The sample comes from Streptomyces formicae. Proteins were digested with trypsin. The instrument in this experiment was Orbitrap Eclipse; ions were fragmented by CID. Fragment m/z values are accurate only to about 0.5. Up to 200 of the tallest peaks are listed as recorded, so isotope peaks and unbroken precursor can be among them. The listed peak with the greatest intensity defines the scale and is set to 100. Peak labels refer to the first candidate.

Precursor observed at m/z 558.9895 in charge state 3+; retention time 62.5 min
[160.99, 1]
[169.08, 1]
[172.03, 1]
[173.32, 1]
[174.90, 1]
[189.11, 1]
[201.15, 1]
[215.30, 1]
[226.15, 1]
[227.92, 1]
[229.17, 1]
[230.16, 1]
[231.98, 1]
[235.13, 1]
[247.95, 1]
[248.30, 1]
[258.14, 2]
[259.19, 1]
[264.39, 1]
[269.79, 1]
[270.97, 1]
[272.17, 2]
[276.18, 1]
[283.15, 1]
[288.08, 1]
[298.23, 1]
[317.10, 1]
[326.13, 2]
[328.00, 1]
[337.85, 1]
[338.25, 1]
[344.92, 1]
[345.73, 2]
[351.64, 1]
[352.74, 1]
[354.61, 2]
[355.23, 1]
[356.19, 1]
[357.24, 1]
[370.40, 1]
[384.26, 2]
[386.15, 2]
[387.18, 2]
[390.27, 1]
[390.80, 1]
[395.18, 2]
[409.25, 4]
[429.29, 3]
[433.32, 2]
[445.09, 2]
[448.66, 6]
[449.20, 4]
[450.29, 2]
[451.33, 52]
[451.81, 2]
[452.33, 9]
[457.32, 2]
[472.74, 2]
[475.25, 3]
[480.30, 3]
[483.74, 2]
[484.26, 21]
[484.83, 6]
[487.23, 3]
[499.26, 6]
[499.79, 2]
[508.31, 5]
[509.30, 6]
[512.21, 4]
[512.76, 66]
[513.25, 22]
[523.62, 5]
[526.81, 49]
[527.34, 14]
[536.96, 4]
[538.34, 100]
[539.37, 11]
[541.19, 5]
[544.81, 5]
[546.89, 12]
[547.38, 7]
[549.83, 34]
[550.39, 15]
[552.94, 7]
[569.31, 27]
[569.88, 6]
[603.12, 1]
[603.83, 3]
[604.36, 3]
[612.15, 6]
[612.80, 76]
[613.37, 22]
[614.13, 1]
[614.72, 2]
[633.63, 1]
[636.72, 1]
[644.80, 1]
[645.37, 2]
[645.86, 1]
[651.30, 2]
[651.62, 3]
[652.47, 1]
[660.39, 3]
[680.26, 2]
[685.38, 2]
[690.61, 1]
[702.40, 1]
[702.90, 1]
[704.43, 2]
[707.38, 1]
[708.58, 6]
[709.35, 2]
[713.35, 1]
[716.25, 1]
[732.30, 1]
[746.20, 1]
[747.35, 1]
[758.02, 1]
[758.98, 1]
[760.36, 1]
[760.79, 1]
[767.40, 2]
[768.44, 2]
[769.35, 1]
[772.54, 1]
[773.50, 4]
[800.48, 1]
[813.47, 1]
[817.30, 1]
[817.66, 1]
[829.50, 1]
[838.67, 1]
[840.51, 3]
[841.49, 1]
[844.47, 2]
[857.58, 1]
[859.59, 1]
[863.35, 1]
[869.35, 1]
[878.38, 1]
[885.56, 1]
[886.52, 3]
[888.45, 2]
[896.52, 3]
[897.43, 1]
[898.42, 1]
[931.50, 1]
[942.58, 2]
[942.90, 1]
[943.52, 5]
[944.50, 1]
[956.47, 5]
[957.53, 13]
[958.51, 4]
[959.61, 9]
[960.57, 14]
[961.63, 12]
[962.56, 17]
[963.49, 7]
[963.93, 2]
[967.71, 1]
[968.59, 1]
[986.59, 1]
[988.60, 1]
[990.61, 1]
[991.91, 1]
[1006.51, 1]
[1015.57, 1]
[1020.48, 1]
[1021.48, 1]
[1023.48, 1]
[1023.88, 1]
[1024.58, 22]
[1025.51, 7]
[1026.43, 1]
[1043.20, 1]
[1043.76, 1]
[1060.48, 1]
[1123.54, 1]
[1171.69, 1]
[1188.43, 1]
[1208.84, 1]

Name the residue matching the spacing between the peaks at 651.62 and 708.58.
The gap is 56.96, which matches glycine (G), residue mass 57.02.

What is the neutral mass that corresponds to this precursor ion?
It is 1673.947 Da, since (m/z − 1.00728) × 3 gives that value.

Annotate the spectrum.
| m/z | ion |
|---|---|
| 433.32 | y1-H2O |
| 451.33 | y1 |
| 484.26 | b6++ |
| 512.76 | b7++ |
| 538.34 | y2 |
| 569.31 | b8++ |
| 612.80 | b9++ |
| 651.62 | y3 |
| 652.47 | y3 13C |
| 708.58 | y4 |
| 896.52 | b5 |
| 897.43 | b5 13C |
| 1024.58 | b7 |
| 1025.51 | b7 13C |

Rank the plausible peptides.
[+304.2071]-YVAEEAGISK[+304.2071] - secure

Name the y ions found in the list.
y1, y2, y3 and y4.